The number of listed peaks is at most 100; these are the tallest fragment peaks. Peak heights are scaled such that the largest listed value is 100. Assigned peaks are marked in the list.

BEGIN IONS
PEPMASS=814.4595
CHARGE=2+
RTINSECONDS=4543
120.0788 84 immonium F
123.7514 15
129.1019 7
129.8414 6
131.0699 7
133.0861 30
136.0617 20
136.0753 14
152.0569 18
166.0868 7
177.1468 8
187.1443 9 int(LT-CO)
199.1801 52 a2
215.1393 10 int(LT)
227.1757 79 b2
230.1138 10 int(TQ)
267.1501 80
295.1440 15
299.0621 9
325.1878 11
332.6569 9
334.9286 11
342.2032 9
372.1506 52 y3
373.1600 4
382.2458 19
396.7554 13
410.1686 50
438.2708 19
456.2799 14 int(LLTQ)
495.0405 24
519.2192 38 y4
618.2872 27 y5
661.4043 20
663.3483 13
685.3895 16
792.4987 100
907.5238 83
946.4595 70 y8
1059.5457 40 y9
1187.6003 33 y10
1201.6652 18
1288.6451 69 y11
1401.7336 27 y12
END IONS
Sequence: ILLTQITNLVFHES
P(correct): 0.99
PTMs: none
Calculated monoisotopic mass: 1626.8981 Da
Explained intensity: 48%
Source protein: Lysosomal acid lipase/cholesteryl ester hydrolase (LIPA, P38571)
Location: 355-368
Taxon: Homo sapiens
Stretches of unproven order: T7-L9, H12-S14

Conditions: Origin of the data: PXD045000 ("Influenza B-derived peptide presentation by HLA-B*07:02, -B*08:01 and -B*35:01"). In terms of species, the sample is from Homo sapiens. Take into account that no protease digestion was applied to these peptides. Which instrument? Q Exactive.